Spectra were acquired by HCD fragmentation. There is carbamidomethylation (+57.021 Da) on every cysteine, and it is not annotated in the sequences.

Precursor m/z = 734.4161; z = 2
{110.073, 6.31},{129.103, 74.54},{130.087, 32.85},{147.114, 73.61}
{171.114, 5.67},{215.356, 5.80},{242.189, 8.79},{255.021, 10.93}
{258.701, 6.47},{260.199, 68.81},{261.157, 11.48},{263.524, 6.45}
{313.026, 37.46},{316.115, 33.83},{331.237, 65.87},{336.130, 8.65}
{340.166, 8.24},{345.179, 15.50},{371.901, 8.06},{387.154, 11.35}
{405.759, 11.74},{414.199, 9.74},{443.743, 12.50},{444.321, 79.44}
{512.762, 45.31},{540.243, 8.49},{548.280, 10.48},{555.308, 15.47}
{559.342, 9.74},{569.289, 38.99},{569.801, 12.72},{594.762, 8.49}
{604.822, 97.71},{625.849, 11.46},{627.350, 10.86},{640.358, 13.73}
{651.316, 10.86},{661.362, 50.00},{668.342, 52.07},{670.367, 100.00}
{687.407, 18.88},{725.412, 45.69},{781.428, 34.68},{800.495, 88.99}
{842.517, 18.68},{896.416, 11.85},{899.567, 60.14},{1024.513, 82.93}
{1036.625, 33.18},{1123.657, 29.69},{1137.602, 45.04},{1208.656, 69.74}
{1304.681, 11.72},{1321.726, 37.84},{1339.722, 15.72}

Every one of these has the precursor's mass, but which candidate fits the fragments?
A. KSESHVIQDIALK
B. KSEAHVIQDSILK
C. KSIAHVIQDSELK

Option A, KSESHVIQDIALK.

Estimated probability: 0.99
Annotation:
147.114 y1
260.199 y2
331.237 y3
444.321 y4
687.407 y6
800.495 y7
899.567 y8
1036.625 y9
1123.657 y10
1339.722 y12
670.367 y12²⁺
345.179 b3
668.342 b6
781.428 b7
1024.513 b9
512.762 b9²⁺
1137.602 b10
604.822 b11²⁺
1321.726 b12
661.362 b12²⁺
129.103 y1-H2O
130.087 y1-NH3
242.189 y2-H2O
414.199 b4-H2O
651.316 b6-NH3
1304.681 b12-NH3
725.412 prec-H2O²⁺
110.073 imm. H